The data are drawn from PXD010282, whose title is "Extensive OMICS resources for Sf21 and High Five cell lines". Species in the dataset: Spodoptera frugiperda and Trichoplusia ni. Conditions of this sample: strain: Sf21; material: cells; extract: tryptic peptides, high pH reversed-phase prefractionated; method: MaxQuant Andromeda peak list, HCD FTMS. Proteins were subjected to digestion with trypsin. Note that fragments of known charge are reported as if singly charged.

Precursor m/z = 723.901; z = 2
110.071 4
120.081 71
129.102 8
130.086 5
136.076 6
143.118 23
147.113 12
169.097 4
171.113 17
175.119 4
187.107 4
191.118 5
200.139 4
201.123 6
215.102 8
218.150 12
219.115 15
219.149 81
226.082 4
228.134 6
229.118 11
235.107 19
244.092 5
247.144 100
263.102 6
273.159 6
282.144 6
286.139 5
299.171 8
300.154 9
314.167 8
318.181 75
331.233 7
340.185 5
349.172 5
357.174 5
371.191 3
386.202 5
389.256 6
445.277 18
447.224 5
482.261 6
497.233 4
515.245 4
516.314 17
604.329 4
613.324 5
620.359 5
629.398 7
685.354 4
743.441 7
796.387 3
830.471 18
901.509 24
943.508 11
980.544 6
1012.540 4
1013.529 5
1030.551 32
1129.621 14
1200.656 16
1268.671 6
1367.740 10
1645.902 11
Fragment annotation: 120.081 immonium F, 129.102 y1-H2O, 130.086 y1-NH3, 143.118 internal AV-CO, 147.113 y1, 171.113 internal AV, 200.139 y2-H2O, 201.123 y2-NH3, 218.150 y2, 219.149 a2, 228.134 internal NL, 229.118 internal VE, 247.144 b2, 282.144 internal AVE-H2O, 299.171 internal NLA, 300.154 internal AVE, 318.181 b3, 331.233 y3, 371.191 internal AVEA, 386.202 internal ASNL, 445.277 y4, 447.224 internal FAVE, 516.314 y5, 629.398 y6, 743.441 y7, 830.471 y8, 901.509 y9, 1012.540 y10-H2O, 1013.529 y10-NH3, 1030.551 y10, 1129.621 y11, 1200.656 y12
Candidate: VFAVEASNLANLAK (confidence 99%)
PTMs: none
Calculated monoisotopic mass: 1445.7878 Da
Intensity explained: 76%
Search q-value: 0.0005
Order taken from the database: V1-F2